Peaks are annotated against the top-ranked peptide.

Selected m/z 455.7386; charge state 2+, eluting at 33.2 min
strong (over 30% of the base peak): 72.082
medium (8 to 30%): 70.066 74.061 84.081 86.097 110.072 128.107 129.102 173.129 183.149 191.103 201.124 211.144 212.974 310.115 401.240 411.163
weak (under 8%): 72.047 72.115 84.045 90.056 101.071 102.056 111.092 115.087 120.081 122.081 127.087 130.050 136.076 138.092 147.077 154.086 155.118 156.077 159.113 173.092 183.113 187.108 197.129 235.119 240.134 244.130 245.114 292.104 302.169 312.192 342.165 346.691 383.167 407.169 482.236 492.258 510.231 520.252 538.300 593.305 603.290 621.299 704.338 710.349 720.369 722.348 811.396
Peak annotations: 90.056: y1, 191.103: y2, 401.240: y4, 538.300: y5, 710.349: y7, 811.396: y8, 201.124: b2, 510.231: b5, 720.369: b7, 173.092: y2-18, 183.113: b2-18, 240.134: b3-18, 173.129: a2, 482.236: a5, 183.149: internal-PI-28, 211.144: internal-PI, 235.119: internal-HP, 310.115: internal-GDH, 312.192: internal-PIT, 407.169: internal-GDHP, 411.163: internal-TGDH, 70.066: Imm-P, 72.082: Imm-V, 74.061: Imm-T, 86.097: Imm-L/I, 110.072: Imm-H
Top hit: VTGDHPITA 99%
Formula: C39H63N11O14
Theoretical neutral mass: 909.4556 Da
Error: +7.7 ppm
Share of listed intensity explained: 66%
Bond coverage: 6 of 8
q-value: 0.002
Precursor neutral mass: 909.463 Da
Order taken from the database: G3-D4, P6-I7

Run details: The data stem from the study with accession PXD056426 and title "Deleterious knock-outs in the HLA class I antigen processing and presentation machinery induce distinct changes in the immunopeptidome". The biological source of the sample is Homo sapiens. Recorded for this sample: strain: HAP1; material: cultured cells; extract: HLA class I immunopeptides (W6/32 immunoprecipitation). The spectra come from peptides that were not subjected to protease digestion. Instrument: Q Exactive HF; fragmentation: HCD.